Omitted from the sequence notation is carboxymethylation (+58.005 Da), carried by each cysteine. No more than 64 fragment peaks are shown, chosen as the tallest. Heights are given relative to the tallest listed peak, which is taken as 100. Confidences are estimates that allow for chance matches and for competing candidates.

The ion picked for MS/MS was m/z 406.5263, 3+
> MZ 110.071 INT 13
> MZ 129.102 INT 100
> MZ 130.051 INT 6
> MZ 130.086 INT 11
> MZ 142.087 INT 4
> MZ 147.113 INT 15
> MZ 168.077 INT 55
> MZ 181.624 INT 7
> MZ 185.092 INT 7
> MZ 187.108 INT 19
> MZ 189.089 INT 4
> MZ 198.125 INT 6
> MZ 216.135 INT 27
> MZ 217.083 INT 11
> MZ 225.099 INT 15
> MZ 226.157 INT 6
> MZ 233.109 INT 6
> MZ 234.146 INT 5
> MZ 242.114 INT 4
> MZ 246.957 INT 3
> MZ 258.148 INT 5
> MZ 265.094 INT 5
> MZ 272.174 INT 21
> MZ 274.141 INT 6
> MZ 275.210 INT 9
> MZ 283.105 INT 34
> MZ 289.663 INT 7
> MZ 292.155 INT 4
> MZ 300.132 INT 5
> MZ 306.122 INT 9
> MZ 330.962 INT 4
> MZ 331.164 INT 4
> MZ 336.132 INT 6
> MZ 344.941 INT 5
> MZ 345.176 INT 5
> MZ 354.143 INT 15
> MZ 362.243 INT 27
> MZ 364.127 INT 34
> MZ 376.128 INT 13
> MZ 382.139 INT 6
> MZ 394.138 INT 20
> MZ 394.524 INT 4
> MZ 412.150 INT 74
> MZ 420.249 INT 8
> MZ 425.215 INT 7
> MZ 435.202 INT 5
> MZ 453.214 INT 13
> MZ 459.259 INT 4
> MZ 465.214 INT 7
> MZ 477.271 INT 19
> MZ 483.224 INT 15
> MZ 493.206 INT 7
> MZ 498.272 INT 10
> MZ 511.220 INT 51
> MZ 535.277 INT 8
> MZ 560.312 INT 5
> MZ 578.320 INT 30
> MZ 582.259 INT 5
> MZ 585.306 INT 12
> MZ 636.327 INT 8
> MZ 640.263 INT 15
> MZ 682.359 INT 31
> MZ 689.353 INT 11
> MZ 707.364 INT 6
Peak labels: no ion series assigned
First choice: unknown

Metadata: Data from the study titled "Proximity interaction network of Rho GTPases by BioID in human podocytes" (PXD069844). The biological source of the sample is Homo sapiens. Recorded for this sample: material: immortalized podocytes, streptavidin pulldown; treatment: BioID bait Rac1; genotype: wild type. The digesting enzyme was trypsin. Instrument used: Orbitrap Fusion.